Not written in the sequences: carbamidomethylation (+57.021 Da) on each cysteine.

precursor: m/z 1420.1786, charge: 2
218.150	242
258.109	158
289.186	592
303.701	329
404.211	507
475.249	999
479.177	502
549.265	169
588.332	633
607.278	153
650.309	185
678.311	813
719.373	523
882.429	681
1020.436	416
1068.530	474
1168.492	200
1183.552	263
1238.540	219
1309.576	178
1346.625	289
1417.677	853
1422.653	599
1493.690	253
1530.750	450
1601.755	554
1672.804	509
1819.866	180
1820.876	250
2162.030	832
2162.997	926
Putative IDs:
1. AKYGEEPNMFAALAYDSVYMIADAAK [probable]
Elemental formula: C128H191N29O40S2 | Error: +6.4 ppm | Explained intensity: 88% | Backbone bonds with an ion: 17 of 25 | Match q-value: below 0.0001 | Organism: Streptococcus mutans | Neutral mass: 2838.343 Da
Annotation: 218.150 = y2 +AK, 289.186 = y3 +A, 404.211 = y4 +D, 475.249 = y5 +A, 588.332 = y6 +I, 719.373 = y7 +M, 882.429 = y8 +Y, 1068.530 = y10 +SV, 1183.552 = y11 +D, 1346.625 = y12 +Y, 1417.677 = y13 +A, 1530.750 = y14 +L, 1601.755 = y15 +A, 1672.804 = y16 +A, 1819.866 = y17 +F, 2162.030 = y20 +PNM, 549.265 = b5, 678.311 = b6 +E, 1020.436 = b9 +PNM, 1238.540 = b11 +FA, 1309.576 = b12 +A, 1422.653 = b13 +L, 1493.690 = b14 +A, 650.309 = a6, 258.109 = int ADA, 479.177 = int YGEE, 1820.876 = y17 isotope

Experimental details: The biological material was derived from Streptococcus mutans serotype C. Sample conditions: material: cytoplasmic membrane; medium: Terleckyj defined medium; genotype: srtA deletion. Peptides were generated by digestion with trypsin. Spectrometer: Q Exactive HF.